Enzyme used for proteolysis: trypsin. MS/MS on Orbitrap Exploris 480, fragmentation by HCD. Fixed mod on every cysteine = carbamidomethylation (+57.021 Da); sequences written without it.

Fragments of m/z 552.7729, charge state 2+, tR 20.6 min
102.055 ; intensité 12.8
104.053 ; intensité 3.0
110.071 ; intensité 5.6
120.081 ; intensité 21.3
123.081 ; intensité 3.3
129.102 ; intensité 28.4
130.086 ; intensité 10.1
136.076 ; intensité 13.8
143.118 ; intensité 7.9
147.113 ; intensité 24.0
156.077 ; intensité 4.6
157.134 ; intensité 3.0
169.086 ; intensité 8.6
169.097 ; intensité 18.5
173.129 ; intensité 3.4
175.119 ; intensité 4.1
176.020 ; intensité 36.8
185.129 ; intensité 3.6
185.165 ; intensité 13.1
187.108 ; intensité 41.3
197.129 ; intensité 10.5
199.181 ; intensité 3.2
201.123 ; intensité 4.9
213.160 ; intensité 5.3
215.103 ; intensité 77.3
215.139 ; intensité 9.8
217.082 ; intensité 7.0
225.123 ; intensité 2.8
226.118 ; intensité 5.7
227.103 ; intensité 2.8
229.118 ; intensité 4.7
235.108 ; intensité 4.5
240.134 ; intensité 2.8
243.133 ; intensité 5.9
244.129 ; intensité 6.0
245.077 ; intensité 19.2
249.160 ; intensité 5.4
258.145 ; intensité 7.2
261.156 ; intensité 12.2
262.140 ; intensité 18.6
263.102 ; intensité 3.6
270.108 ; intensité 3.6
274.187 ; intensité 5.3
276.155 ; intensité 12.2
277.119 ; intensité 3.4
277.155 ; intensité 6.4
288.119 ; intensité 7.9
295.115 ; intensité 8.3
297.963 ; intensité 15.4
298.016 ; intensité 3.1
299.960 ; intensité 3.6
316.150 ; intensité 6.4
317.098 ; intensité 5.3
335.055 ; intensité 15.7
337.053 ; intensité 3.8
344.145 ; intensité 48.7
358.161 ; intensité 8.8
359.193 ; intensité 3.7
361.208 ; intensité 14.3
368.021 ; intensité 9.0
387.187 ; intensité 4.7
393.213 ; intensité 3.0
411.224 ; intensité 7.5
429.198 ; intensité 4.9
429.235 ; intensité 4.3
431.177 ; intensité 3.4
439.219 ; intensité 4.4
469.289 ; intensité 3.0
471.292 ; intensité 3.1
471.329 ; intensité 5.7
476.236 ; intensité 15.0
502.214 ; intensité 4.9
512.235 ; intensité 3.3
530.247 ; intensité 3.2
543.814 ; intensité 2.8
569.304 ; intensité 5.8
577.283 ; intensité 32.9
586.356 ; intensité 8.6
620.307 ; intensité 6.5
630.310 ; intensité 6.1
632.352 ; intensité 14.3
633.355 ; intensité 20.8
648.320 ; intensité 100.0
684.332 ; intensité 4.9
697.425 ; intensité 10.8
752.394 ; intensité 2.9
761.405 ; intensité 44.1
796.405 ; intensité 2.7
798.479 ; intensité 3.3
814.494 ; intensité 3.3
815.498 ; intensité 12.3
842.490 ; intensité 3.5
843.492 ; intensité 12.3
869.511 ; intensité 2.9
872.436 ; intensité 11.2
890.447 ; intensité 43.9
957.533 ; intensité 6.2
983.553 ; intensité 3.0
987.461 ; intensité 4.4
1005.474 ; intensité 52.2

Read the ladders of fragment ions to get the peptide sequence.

Precursor at m/z 552.7729 and 2+, hence neutral mass 1103.531 Da.

From the C-terminus, the y series, with water plus one proton (19.018) as its origin:
y1 147.113: +128.095 = K
y2 262.140: +115.027 = D
y3 361.208: +99.068 = V
y4 476.236: +115.028 = D
y5 577.283: +101.047 = T
y6 648.320: +71.037 = A
y7 761.405: +113.085 = L/I
y8 890.447: +129.042 = E
y9 1005.474: +115.027 = D
From the last y ion to the intact peptide (MH+): 99.06 = V

b series, read from the N-terminus, beginning at a proton (1.007):
b2 215.103: +214.096 = a mass that would fit D + V
b3 344.145: +129.042 = E

The peptide assignment is VDEIATDVDK, for which the calculated mass is 1103.535 Da. Caveat: nothing in these steps tells L from I.

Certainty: 0.99
Fragment matches: y6 = 648.320, b2 = 215.103, y9 = 1005.474, b3 = 344.145, y7 = 761.405, y8 = 890.447, a2 = 187.108, y5 = 577.283, y1-H2O = 129.102, y1 = 147.113, int. DE = 245.077, y2 = 262.140, y4 = 476.236, y3 = 361.208, E immonium = 102.055, y8-H2O = 872.436, y1-NH3 = 130.086, int. EI-CO = 215.139, int. DEI = 358.161, int. ATD = 288.119, int. TD = 217.082, a3 = 316.150, y6-H2O = 630.310, y2-H2O = 244.129, int. EI = 243.133, int. DEIA = 429.198, int. ATDV = 387.187, y9-H2O = 987.461, b4-H2O = 439.219, int. ATD-H2O = 270.108, int. IA = 185.129, int. TDVD = 431.177, int. IA-CO = 157.134, int. EI-H2O = 225.123